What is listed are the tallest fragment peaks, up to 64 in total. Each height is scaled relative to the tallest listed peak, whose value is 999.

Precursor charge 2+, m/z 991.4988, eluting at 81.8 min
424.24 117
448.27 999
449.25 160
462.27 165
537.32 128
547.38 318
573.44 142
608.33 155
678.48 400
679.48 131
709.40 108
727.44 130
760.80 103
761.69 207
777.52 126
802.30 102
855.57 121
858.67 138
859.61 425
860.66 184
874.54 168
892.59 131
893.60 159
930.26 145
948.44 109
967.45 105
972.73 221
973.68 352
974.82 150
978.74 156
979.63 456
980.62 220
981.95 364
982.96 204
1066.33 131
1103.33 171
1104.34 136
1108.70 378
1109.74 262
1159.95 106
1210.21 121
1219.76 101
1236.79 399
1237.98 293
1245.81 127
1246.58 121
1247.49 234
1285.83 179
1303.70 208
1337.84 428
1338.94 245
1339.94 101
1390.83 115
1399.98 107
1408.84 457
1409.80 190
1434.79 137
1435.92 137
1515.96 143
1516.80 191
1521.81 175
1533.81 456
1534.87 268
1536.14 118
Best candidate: STASLLATQESDVMVGPFK via the M+1 peak
Match confidence: 90%
PTMs: none
Chemical formula: C86H141N21O30S
Monoisotopic mass: 1979.9874 Da
Intensity explained: 65%
Cleavages seen: 11 of 18
Protein match: PALM2-AKAP2 fusion protein (PALM2AKAP2, Q9Y2D5)
Location: 923-941
Measured neutral mass: 1980.983 Da (M+1 peak)
Assigned peaks:
424.24 117 ?
448.27 999 y4
449.25 160 y4+i
462.27 165 ?
537.32 128 ?
547.38 318 y5
573.44 142 b6
608.33 155 ?
678.48 400 y6
679.48 131 y6+i
709.40 108 ?
727.44 130 b8-H2O
760.80 103 ?
761.69 207 y14(2+)
777.52 126 y7
802.30 102 ?
855.57 121 b9-H2O
858.67 138 ?
859.61 425 ?
860.66 184 ?
874.54 168 y8-H2O
892.59 131 y8
893.60 159 ?
930.26 145 ?
948.44 109 ?
967.45 105 ?
972.73 221 ?
973.68 352 ?
974.82 150 ?
978.74 156 ?
979.63 456 y9
980.62 220 y9+i
981.95 364 parent-H2O(2+)
982.96 204 ?
1066.33 131 ?
1103.33 171 ?
1104.34 136 ?
1108.70 378 y10
1109.74 262 y10+i
1159.95 106 ?
1210.21 121 ?
1219.76 101 y11-NH3
1236.79 399 y11
1237.98 293 y11+i
1245.81 127 ?
1246.58 121 ?
1247.49 234 ?
1285.83 179 b13-H2O
1303.70 208 b13
1337.84 428 y12
1338.94 245 y12+i
1339.94 101 ?
1390.83 115 y13-H2O
1399.98 107 ?
1408.84 457 y13
1409.80 190 y13+i
1434.79 137 b14
1435.92 137 b14+i
1515.96 143 b15-H2O
1516.80 191 b15-NH3
1521.81 175 y14
1533.81 456 b15
1534.87 268 b15+i
1536.14 118 ?

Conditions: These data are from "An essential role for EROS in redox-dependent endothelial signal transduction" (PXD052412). Source species: Homo sapiens. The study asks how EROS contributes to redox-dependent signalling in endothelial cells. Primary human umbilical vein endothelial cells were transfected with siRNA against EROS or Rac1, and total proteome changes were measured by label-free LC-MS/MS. Sample conditions: strain: HUVEC; material: cells. The digesting enzyme was trypsin. Acquired on LTQ Orbitrap Elite with CID. Fragment masses are of low resolution, good to about 0.5 m/z.